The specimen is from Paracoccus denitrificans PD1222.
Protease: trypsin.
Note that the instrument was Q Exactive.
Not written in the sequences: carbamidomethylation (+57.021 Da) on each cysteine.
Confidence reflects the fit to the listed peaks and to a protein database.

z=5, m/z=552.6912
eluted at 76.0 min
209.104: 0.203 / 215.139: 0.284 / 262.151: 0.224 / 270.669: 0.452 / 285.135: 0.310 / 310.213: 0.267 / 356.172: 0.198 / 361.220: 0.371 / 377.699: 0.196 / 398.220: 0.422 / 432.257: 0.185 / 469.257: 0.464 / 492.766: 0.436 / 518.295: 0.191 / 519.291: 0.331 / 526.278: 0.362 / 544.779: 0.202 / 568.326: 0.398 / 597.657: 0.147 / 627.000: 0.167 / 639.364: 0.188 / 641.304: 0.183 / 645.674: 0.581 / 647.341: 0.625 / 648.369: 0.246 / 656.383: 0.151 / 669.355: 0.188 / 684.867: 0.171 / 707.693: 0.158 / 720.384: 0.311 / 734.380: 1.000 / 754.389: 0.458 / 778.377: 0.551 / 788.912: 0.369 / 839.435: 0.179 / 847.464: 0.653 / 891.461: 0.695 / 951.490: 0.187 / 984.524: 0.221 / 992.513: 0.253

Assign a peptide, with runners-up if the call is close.
IFHAVADAGSLTHAGDVLHLSQSAVSR [0.99]

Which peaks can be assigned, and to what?
y2	262.151
y3	361.220
y4	432.257
y5	519.291
y7	734.380
y8	847.464
y9	984.524
y9++	492.766
y13++	684.867
y14++	720.384
y15++	788.912
y15+++	526.278
y16++	839.435
y17+++	597.657
y19+++	645.674
y20+++	669.355
y21+++	707.693
b3	398.220
b4	469.257
b5	568.326
b6	639.364
b7	754.389
b7++	377.699
internal HA	209.104
internal LT	215.139
internal FH	285.135
internal FHA	356.172

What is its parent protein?
Transcriptional regulator, LysR family (Pden_3972, A1B944), residues 15 to 41.

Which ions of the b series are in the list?
b3, b4, b5, b6 and b7.

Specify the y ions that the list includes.
y2, y3, y4, y5, y7, y8, y9, y13, y14, y15, y16, y17, y19, y20 and y21.